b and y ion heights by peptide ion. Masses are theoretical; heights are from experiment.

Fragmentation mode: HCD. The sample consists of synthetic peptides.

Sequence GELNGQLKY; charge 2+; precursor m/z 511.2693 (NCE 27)
182.081 599 y1+
187.071 799 b2+
300.155 180 b3+
310.176 509 y2+
361.695 10 y6++
414.198 70 b4+
418.237 340 y7++
420.732 20 b8++
423.260 180 y3+
471.220 40 b5+
482.759 20 y8++
551.319 50 y4+
599.278 60 b6+
608.340 539 y5+
712.362 160 b7+
722.383 999 y6+
835.467 829 y7+
840.457 80 b8+

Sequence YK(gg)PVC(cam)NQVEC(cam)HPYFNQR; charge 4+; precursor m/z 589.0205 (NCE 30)
136.074 190 imm(Y)
175.119 60 y1+
301.668 20 b4++
303.178 30 y2+
381.684 40 b5++
406.208 280 b2+
412.706 160 y6++
417.220 60 y3+
438.705 70 b6++
450.540 20 y10+++
481.236 180 y7++
502.735 90 b7++
561.251 230 y8++
564.289 120 y4+
602.330 280 b4+
625.772 430 y9++
649.958 110 y15+++
675.306 739 y10++
727.352 100 y5+
739.336 80 y11++
762.360 130 b5+
796.357 160 y12++
824.405 999 y6+
876.372 100 y13++
961.464 100 y7+
1004.462 30 b7+
1121.495 50 y8+
1250.537 30 y9+

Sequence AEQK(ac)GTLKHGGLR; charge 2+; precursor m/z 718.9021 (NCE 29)
175.119 140 y1+
201.087 80 b2+
402.246 490 y4+
469.780 70 y9++
499.251 260 b4+
539.305 819 y5+
554.833 360 y10++
618.862 829 y11++
667.400 330 y6+
683.383 300 y12++
780.484 290 y7+
881.532 130 y8+
938.553 999 y9+
1108.659 290 y10+

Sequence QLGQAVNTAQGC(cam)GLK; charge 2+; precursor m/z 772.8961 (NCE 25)
147.113 70 y1+
242.150 200 b2+
260.197 10 y2+
299.171 200 b3+
317.218 80 y3+
427.230 110 b4+
477.249 20 y4+
498.267 120 b5+
534.270 200 y5+
597.336 90 b6+
623.814 20 y12++
652.325 110 y13++
662.329 150 y6+
708.867 60 y14++
711.378 10 b7+
733.366 220 y7+
812.426 20 b8+
834.414 230 y8+
883.463 40 b9+
948.457 999 y9+
1011.522 30 b10+
1047.525 569 y10+
1118.562 480 y11+
1228.574 20 b12+
1246.621 70 y12+
1303.642 440 y13+
1398.679 20 b14+